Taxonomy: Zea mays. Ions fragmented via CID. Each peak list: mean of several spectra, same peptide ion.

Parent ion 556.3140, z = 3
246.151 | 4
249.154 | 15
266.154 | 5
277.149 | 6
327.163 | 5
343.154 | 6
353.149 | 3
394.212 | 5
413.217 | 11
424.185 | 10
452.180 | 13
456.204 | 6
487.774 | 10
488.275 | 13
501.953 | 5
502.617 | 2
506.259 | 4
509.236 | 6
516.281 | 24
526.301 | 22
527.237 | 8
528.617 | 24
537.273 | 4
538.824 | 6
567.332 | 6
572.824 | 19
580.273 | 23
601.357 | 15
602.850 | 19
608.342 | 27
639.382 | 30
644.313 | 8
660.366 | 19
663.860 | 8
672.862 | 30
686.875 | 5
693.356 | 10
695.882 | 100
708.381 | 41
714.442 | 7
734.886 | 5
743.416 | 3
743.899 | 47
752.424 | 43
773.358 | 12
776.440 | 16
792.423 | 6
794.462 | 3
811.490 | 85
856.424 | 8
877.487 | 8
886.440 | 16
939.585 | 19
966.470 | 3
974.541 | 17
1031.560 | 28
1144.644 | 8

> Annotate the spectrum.
y2 at 246.151; y4 at 488.275; y5 at 601.357; y6 at 714.442; y7 at 811.490; y8 at 939.585; y9++ at 538.824; y10++ at 567.332; y11++ at 602.850; y12++ at 660.366; y13++ at 695.882; y14++ at 752.424; y14+++ at 501.953; b2 at 277.149; b8 at 856.424; y7-NH3 at 794.462; y13-H2O++ at 686.875; y14-H2O++ at 743.416; y14-NH3++ at 743.899; a2 at 249.154; internal-HK at 266.154; internal-AGHK at 394.212

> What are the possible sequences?
YLADAGHKPILLEAR 99%